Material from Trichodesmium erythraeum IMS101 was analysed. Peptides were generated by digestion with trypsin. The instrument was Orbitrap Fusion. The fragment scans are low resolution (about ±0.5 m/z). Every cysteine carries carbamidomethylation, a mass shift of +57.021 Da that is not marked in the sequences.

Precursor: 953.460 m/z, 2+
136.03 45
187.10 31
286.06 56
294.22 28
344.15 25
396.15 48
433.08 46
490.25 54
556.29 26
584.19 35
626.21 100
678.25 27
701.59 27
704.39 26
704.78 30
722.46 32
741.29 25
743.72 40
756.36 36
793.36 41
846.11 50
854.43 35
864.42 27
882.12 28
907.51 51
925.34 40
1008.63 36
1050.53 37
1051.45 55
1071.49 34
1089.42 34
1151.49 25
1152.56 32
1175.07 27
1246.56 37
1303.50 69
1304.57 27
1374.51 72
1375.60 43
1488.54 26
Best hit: AVDFVAGGTYALDGHQER, probability 99%
Mods: none
Chemical formula: C83H124N24O28
Monoisotopic mass: 1904.9017 Da
Backbone bonds with an ion: 9 of 17
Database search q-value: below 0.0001
From protein: Cell division protein SepF (sepF, Q10V94)
Organism: Trichodesmium erythraeum
Measured neutral mass: 1904.905 Da
Residues the ladder does not order: A1-D3, G8-Y10, G14-R18
Ions assigned: 136.03 imm Y, 286.06 b3, 433.08 b4, 626.21 y5, 741.29 y6, 854.43 y7, 925.34 y8, 1246.56 y11, 1303.50 y12, 1304.57 y12 isotope, 1374.51 y13, 1375.60 y13 isotope